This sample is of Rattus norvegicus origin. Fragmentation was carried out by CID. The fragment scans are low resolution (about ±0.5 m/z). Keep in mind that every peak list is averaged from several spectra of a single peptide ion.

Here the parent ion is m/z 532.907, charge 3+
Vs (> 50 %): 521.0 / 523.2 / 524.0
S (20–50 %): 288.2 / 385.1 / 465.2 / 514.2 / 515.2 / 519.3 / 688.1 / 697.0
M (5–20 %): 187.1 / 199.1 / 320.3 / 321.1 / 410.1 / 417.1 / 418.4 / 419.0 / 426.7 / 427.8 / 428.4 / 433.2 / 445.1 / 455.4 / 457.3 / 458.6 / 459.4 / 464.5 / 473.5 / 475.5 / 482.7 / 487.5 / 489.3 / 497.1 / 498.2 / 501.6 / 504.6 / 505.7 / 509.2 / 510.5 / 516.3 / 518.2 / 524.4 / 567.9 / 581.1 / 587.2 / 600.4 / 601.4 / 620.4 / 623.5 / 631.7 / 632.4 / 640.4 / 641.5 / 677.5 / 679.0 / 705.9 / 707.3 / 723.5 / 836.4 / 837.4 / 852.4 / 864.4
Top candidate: DAEEAATGECTTTLGK, 0.99
Modifications: none | Share of listed intensity explained: 26% | Backbone bonds with an ion: 9 of 15
Fragment matches: 288.2 a3+, 418.4 y4+, 426.7 y8++, 445.1 b4+, 455.4 y9++, 489.3 b10++, 505.7 y10++, 519.3 y5+, 587.2 b6+, 620.4 y6+, 688.1 b7+, 697.0 b14++ or y14-H2O++, 705.9 y14++, 723.5 y7+, 852.4 y8+